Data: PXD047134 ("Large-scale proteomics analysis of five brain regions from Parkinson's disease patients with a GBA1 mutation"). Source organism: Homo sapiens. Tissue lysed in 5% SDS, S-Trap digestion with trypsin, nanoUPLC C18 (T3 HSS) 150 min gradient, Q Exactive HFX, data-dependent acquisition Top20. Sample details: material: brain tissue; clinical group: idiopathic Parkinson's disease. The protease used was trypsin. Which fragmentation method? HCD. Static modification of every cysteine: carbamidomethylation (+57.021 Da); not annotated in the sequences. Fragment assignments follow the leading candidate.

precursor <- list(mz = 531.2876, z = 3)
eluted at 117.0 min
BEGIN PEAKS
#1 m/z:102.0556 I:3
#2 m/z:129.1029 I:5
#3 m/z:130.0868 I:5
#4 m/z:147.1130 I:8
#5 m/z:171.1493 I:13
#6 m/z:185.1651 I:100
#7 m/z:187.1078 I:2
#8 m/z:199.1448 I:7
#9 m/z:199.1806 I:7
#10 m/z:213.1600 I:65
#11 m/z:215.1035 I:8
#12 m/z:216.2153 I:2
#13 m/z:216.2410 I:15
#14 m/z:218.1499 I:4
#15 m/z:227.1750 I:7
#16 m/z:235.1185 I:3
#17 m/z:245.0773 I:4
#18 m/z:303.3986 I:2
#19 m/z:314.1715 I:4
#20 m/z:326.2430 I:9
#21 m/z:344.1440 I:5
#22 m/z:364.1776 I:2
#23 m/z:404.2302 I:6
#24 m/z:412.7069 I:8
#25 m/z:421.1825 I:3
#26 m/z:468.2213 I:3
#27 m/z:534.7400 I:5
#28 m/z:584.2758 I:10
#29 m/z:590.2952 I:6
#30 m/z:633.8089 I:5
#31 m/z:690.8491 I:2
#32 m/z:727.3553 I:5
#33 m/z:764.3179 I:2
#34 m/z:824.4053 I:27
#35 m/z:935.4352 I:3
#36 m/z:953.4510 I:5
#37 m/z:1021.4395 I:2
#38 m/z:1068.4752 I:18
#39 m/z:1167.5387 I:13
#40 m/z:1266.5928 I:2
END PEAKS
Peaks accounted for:
a2 185.1651
b2 213.1600
y7 824.4053
y9 1068.4752
y10 1167.5387
int VV-28 171.1493
y10^2 584.2758
b3 326.2430
y1 147.1130
int VD 215.1035
y7^2 412.7069
int LL-28 199.1806
int LL 227.1750
int VV 199.1448
y5 590.2952
y3 404.2302
y9^2 534.7400
y8 953.4510
y1-17 130.0868
int VDE 344.1440
y11^2 633.8089
y1-18 129.1029
y6 727.3553
int VVD 314.1715
y2 218.1499
int DE 245.0773
int PHAD 421.1825
y8-18^2 468.2213
y8-18 935.4352
int PH 235.1185
immonium E 102.0556
int VD-28 187.1078
y6^2 364.1776
Peptide call: VLLVVDEPHADWAK
Estimated probability: 99%
PTMs: none
Calculated monoisotopic mass: 1590.8406 Da
Mass error: +0.2 ppm
Protein: Synapsin-2 (SYN2, Q92777)
Species: Homo sapiens
Precursor neutral mass: 1590.841 Da
Order not shown by the fragments: V1-L2, A10-D11